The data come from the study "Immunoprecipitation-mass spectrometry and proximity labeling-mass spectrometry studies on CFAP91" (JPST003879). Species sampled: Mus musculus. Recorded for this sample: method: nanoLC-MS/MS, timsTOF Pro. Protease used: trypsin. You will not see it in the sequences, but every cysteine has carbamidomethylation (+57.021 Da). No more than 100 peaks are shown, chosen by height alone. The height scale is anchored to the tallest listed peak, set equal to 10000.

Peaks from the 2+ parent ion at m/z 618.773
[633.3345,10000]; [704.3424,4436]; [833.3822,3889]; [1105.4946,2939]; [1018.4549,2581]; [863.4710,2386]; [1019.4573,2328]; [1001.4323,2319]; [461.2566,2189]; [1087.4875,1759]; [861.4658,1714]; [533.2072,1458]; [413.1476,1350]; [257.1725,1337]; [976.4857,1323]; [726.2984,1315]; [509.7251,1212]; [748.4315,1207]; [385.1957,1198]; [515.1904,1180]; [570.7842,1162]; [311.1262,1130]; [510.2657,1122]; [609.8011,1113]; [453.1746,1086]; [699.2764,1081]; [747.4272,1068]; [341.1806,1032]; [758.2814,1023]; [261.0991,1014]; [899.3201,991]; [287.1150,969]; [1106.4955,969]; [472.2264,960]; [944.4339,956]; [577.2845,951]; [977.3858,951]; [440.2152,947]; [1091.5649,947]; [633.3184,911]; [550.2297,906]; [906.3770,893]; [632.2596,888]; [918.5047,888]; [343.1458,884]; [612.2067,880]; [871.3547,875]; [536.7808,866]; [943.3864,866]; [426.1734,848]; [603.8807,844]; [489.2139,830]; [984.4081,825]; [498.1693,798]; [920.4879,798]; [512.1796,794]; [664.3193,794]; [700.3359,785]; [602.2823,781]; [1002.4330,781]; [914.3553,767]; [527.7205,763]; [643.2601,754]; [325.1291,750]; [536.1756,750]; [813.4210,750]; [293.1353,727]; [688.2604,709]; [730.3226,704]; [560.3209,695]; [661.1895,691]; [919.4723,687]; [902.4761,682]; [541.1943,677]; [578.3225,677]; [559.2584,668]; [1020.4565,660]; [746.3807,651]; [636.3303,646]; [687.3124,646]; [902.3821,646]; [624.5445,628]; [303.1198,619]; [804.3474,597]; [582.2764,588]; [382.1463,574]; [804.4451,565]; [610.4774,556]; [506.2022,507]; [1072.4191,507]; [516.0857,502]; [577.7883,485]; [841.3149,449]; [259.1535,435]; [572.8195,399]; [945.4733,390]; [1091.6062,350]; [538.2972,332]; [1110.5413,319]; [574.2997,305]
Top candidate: MSGQEQDWQK
Estimated probability: 95%
Chemical formula: C51H77N15O19S | Monoisotopic mass: 1235.5241 Da | Bond coverage: 5 of 9 | Source protein: Glutamine-rich protein 2 (Qrich2, Q3V2A7) | Species: Mus musculus
Assigned peaks: 461.26 (y3), 472.23 (y7-H2O^2), 509.73 (y8^2), 515.19 (b5-H2O), 533.21 (b5), 559.26 (y4-NH3), 643.26 (b6-H2O), 687.31 (y5-NH3), 704.34 (y5), 758.28 (b7-H2O), 833.38 (y6), 1001.43 (y8-NH3), 1002.43 (y8-NH3 13C), 1018.45 (y8), 1019.46 (y8 13C), 1020.46 (y8 13C2), 1072.42 (b9-H2O), 1087.49 (y9-H2O), 1105.49 (y9), 1106.50 (y9 13C)